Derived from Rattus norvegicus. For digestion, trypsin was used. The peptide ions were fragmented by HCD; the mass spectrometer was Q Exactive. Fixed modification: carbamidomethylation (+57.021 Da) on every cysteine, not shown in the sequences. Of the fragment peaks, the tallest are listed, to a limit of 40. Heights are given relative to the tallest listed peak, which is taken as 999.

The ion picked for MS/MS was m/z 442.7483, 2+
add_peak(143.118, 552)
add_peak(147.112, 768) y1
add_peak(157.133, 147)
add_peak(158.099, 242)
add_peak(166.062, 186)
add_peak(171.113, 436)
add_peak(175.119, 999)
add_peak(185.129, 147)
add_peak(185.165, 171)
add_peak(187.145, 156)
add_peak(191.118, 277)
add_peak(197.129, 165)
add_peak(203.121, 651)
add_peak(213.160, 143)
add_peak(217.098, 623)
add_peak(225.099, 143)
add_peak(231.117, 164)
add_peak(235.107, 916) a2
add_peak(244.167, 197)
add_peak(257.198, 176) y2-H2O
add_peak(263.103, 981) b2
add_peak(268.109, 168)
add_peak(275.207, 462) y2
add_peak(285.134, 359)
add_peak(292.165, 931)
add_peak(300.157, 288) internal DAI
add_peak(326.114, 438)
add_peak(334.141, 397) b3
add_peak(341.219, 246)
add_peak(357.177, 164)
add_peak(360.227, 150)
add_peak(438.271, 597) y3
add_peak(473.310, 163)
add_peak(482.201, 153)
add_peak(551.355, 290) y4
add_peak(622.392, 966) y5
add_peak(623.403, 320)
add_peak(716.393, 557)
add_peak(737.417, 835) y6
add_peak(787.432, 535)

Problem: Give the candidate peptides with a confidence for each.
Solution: FDAIYKK
How sure: confident

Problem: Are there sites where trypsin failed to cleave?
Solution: Missed cleavages: 1; C-terminal to K6.

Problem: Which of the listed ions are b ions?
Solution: b2 and b3.

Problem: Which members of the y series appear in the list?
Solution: y1, y2, y3, y4, y5 and y6.

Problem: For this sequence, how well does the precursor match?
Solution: Since the calculated m/z is 442.7475, the error works out to +1.9 ppm.